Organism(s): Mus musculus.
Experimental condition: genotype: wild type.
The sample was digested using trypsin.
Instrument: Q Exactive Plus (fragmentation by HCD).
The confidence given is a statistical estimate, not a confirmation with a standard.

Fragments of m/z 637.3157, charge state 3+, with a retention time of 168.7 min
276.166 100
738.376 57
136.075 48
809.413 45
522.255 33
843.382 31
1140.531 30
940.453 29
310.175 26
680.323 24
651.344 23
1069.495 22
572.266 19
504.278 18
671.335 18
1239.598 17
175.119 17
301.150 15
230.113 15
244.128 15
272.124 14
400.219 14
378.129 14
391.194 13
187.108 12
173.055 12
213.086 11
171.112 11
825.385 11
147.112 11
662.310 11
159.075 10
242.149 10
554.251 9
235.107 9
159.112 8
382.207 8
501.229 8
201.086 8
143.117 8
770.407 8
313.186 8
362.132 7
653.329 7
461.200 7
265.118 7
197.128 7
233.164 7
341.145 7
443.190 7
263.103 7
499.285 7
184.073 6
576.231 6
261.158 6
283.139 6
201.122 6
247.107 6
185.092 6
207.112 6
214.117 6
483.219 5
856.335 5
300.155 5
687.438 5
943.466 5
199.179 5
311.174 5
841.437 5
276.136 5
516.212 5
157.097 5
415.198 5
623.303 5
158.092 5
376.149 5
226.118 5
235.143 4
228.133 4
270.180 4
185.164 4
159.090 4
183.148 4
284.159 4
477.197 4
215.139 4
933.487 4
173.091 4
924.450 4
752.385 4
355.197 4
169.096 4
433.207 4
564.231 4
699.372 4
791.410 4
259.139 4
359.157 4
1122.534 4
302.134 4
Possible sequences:
1) DGVSAAAVVAEMASFLDTR: 99%
Molecular formula: C81H132N22O29S; Calculated mass: 1908.9251 Da; Share of listed intensity explained: 60%; Backbone bonds with an ion: 16 of 18; Residues whose order the peaks leave open: D1-G2
Matched peaks: 276.17 = y2, 738.38 = y6, 809.41 = y7, 1140.53 = y10, 940.45 = y8, 651.34 = y5, 1069.50 = y9, 572.27 = b7, 504.28 = y4, 671.34 = b8, 1239.60 = y11, 175.12 = y1, 301.15 = internal-SAAA, 230.11 = internal-SAA, 244.13 = a3, 272.12 = b3, 391.19 = y3, 187.11 = internal-VS, 173.06 = b2, 171.11 = internal-AV, 159.08 = internal-SA, 242.15 = internal-AAV, 554.25 = b7-H2O, 235.11 = internal-SF, 159.11 = internal-VS-CO, 501.23 = b6, 201.09 = internal-AE, 143.12 = internal-AV-CO, 770.41 = b9, 313.19 = internal-AAAV, 653.33 = b8-H2O, 233.16 = internal-FL-CO, 341.15 = b4-H2O, 261.16 = internal-FL, 207.11 = internal-SF-CO, 214.12 = internal-AAA, 483.22 = b6-H2O, 300.16 = internal-VAE, 841.44 = b10, 157.10 = internal-GV, 158.09 = y1-NH3, 270.18 = internal-AVV, 173.09 = internal-AE-CO, 752.39 = b9-H2O, 169.10 = internal-VS-H2O, 791.41 = y7-H2O, 259.14 = y2-NH3, 359.16 = b4